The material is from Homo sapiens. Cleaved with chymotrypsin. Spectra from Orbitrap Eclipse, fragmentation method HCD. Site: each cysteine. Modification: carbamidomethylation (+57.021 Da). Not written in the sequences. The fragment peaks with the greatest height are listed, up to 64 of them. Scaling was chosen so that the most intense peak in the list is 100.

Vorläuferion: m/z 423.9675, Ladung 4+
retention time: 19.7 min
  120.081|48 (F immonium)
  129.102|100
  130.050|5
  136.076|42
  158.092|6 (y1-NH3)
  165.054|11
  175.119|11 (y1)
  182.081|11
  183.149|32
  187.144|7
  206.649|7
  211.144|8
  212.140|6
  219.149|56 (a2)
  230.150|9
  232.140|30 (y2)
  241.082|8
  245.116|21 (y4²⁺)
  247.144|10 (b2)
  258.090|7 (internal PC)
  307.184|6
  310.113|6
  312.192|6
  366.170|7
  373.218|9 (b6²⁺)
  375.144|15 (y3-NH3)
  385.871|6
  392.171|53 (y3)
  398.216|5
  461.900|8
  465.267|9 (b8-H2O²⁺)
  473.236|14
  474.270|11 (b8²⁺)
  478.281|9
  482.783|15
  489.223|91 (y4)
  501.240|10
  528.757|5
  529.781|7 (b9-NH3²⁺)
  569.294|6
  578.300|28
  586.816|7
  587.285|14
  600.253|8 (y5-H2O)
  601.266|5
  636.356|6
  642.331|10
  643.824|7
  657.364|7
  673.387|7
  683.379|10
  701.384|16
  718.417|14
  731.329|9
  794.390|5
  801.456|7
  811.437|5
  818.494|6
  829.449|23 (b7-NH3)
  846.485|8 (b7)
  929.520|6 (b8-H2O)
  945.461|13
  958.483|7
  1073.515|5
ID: FVKVRDTTQEPCGR
Match confidence: 99%
Other contenders: none in contention
Mods: only the fixed ones; Formula: C71H117N23O23S; Monoisotopic mass: 1691.8413 Da; Mass error: -0.3 ppm; Share of listed intensity explained: 44%; Bonds covered: 8 of 13; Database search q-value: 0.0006; Stretches of unproven order: F1-V2, K3-D6, Q9-E10